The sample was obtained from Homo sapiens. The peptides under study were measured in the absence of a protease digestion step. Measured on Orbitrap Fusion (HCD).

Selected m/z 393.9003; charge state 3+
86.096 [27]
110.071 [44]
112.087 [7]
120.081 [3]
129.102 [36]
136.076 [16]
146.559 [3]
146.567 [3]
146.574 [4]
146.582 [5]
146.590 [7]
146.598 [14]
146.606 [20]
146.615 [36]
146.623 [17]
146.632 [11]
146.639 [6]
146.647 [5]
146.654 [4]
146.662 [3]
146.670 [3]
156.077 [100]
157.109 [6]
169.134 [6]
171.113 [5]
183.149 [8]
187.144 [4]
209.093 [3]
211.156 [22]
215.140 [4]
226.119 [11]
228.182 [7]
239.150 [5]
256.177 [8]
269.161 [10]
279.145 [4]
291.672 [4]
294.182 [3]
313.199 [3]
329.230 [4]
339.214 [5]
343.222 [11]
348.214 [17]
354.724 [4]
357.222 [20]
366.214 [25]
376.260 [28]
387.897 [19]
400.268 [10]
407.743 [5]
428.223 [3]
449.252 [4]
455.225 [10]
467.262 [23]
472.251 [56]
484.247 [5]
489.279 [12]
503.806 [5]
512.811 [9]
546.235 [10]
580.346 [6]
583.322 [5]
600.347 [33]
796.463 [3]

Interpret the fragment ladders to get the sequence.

A neutral mass of 1178.679 Da follows from the precursor at m/z 393.9003 with charge 3+.

Start at 19.018 (water plus a proton) and follow the y series from the C-terminus:
y1 156.077: +137.059 = H
y2 269.161: +113.084 = L/I
y3 366.214: +97.053 = P
y4 467.262: +101.048 = T
y5 580.346: +113.084 = L/I
From the end of the y ladder to the whole peptide (MH+): 599.34 = a gap of unknown composition

b ions read from the N-terminal end; the starting point is a proton (1.007):
b2 256.177: +255.170 = a gap that could be R + V
b3 357.222: +101.045 = T
b4 472.251: +115.029 = D
b5 600.347: +128.096 = K

These steps get as far as [255.170 Da]TDKLTPLH, leaving the gaps open. L is written for L/I.

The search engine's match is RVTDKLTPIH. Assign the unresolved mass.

- RV: calculated 255.170, observed 255.170
Total: 1178.677 Da calculated, 1178.679 Da from the precursor.

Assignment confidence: very high
What each peak is: Imm-L/I = 86.096; Imm-H = 110.071; Imm-R-NH3 = 112.087; b(2)-NH3²⁺ = 120.081; y(1) = 156.077; internal LT-CO = 187.144; internal LT = 215.140; a(2) = 228.182; b(2)-NH3 = 239.150; b(2) = 256.177; y(2) = 269.161; b(5)-H2O²⁺ = 291.672; a(3) = 329.230; b(3)-H2O = 339.214; b(6)-H2O²⁺ = 348.214; y(6)²⁺ = 354.724; b(3) = 357.222; y(3) = 366.214; precursor-H2O³⁺ = 387.897; b(7)²⁺ = 407.743; y(4)-H2O = 449.252; b(4)-NH3 = 455.225; y(4) = 467.262; b(4) = 472.251; b(9)-H2O²⁺ = 503.806; b(9)²⁺ = 512.811; y(5) = 580.346; b(5)-NH3 = 583.322; b(5) = 600.347; b(7)-H2O = 796.463